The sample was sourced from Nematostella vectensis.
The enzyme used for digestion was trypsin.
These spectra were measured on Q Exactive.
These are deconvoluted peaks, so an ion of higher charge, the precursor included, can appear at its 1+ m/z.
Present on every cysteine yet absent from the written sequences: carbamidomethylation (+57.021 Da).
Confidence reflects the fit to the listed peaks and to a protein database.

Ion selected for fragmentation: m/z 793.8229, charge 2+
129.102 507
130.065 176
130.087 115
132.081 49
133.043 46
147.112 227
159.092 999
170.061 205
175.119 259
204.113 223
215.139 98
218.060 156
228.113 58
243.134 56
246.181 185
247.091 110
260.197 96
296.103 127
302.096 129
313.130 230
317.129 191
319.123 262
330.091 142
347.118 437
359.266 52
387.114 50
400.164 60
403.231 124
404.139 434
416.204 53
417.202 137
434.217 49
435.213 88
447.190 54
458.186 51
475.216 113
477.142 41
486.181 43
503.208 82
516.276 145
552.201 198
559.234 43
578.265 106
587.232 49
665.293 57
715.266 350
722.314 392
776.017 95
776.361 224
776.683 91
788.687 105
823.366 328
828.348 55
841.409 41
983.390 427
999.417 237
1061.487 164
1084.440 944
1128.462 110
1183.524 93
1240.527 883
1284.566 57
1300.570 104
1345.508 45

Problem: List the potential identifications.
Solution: WCGVTCTGSGCDVK
Estimated probability: 0.99
Close rivals: nothing close

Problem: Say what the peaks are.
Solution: [(159.092, "immonium W"), (1084.440, "y10"), (1240.527, "y12"), (129.102, "y1-18"), (347.118, "b2"), (404.139, "b3"), (983.390, "y9"), (722.314, "y7"), (823.366, "y8"), (319.123, "a2"), (147.112, "y1"), (317.129, "internal CGV"), (246.181, "y2"), (218.060, "internal CG"), (130.087, "y1-17"), (475.216, "a4"), (578.265, "y5"), (503.208, "b4"), (665.293, "y6"), (133.043, "immonium C(cam)")]

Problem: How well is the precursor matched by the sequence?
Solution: Calculated m/z 793.8234 implies an error of -0.7 ppm.

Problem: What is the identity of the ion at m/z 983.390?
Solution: The ion y9 accounts for m/z 983.390: the last 9 residues (CTGSGCDVK), charge 1+.

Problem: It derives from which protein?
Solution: Uncharacterized protein (NEMVEDRAFT_v1g95031, A7RVN0), residues 96 to 109.